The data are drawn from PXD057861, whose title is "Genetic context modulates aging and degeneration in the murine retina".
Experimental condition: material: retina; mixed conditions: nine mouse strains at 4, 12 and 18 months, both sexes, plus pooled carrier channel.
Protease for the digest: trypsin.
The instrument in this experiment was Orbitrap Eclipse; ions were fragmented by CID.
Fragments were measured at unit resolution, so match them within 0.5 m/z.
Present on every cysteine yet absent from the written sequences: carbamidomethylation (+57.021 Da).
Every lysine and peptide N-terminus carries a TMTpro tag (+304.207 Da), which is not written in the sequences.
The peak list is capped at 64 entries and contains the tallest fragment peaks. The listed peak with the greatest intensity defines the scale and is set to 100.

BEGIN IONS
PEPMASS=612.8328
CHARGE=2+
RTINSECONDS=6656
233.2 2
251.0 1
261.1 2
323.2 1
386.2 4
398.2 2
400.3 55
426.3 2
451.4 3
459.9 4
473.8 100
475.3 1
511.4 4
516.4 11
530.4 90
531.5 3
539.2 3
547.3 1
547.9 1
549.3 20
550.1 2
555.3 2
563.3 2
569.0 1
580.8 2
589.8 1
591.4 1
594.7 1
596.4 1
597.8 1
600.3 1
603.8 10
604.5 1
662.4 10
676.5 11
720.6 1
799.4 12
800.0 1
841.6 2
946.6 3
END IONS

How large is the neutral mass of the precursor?
With 1.00728 as the proton mass, (m/z − 1.00728) × 2 = 1223.651 Da.

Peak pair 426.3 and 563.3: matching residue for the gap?
The peaks are 137.0 apart, matching histidine (H) with residue mass 137.1.

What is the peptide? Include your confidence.
* EDLHFLF (99%)

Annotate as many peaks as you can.
426.3 y3
563.3 y4
676.5 y5
549.3 b2
662.4 b3
799.4 b4
400.3 b4++
946.6 b5
473.8 b5++
530.4 b6++
603.8 prec-H2O++